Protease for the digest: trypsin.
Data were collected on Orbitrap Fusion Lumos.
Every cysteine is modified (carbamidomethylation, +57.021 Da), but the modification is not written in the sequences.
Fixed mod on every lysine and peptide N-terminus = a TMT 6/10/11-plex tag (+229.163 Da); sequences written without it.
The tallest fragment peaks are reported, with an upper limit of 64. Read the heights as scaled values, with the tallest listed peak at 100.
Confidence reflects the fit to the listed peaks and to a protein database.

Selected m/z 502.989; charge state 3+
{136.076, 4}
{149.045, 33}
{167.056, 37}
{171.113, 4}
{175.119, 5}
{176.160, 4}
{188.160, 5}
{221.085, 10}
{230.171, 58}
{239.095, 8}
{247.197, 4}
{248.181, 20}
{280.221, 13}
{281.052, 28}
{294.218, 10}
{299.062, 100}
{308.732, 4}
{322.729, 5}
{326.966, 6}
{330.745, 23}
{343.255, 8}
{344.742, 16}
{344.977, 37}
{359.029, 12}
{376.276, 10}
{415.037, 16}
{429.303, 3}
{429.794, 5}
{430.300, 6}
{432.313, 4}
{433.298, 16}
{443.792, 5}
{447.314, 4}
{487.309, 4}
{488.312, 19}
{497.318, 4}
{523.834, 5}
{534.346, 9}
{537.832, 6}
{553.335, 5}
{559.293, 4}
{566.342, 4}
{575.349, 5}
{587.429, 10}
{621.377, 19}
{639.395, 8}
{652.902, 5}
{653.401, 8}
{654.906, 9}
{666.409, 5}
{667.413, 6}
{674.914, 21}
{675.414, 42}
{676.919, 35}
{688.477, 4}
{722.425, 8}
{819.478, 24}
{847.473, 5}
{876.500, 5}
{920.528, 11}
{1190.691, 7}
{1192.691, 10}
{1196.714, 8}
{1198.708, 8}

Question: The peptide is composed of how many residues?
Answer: Peptide length = 8 residues.

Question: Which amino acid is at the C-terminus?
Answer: Lysine, symbol K.

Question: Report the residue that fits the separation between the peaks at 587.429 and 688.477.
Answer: The spacing comes out at 101.048. That corresponds to threonine (T), residue mass 101.048.

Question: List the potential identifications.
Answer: KTPTSTGK, probability 0.99

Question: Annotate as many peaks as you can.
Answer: 230.171 cleaved tag, 819.478 y(6), 621.377 y(4), 433.298 y(2), 344.742 b(2)^2, 920.528 y(7), 376.276 y(1), 294.218 b(1)^2, 587.429 b(1), 534.346 y(3), 722.425 y(5), 537.832 b(6)^2, 443.792 b(4)^2, 487.309 b(5)^2, 566.342 b(7)^2, 688.477 b(2)

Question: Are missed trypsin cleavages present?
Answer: Yes, 1: after K1.

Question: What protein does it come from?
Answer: DNA topoisomerase 2-beta (Top2b, Q64511), residues 1304 to 1311.

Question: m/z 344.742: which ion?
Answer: m/z 344.742 corresponds to b(2)^2, i.e. the first 2 residues (KT), charge 2+.

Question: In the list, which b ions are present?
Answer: b1, b2, b4, b5, b6 and b7.